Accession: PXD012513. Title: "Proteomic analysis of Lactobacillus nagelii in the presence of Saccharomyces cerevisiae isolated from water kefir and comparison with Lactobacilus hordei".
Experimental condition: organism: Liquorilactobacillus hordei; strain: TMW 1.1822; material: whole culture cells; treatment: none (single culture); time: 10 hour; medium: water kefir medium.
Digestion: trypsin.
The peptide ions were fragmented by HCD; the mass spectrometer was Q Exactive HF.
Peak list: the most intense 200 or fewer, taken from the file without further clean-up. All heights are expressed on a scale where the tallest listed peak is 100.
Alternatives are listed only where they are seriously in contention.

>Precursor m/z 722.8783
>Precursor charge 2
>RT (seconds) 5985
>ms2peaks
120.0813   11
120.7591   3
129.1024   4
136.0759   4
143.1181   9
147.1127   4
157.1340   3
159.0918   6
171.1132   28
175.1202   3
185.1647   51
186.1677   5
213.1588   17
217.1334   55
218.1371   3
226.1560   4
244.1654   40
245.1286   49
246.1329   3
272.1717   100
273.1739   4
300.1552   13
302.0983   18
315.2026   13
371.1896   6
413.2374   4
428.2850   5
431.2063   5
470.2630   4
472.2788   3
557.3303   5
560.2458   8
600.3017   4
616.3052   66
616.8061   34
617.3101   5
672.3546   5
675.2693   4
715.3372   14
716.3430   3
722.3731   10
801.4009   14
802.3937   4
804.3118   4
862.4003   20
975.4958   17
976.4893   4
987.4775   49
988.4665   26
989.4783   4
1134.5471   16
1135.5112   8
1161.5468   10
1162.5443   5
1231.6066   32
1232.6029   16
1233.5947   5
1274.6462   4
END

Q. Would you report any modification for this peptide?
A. Negative.

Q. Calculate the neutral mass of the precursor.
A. 1443.742 Da, calculated as (m/z − 1.00728) × 2.

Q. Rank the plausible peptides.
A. VALGELFDVNDPR (strong)

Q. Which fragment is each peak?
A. 120.08 (F immonium) | 143.12 (a2) | 171.11 (b2) | 175.12 (y1) | 272.17 (y2) | 273.17 (y2 isotope) | 300.16 (internal LGE) | 413.24 (internal LGEL) | 470.26 (b5) | 600.30 (y5) | 715.34 (y6) | 716.34 (y6 isotope) | 862.40 (y7) | 975.50 (y8) | 1161.55 (y10) | 1162.54 (y10 isotope) | 1274.65 (y11)
Probable co-eluting peptide: VIPFWEDEIAPK (2+, m/z 722.38): 147.11 (y1) | 213.16 (b2) | 244.17 (y2) | 315.20 (y3) | 428.29 (y4) | 557.33 (y5) | 672.35 (y6) | 801.40 (y7) | 987.48 (y8) | 1134.55 (y9) | 1231.61 (y10)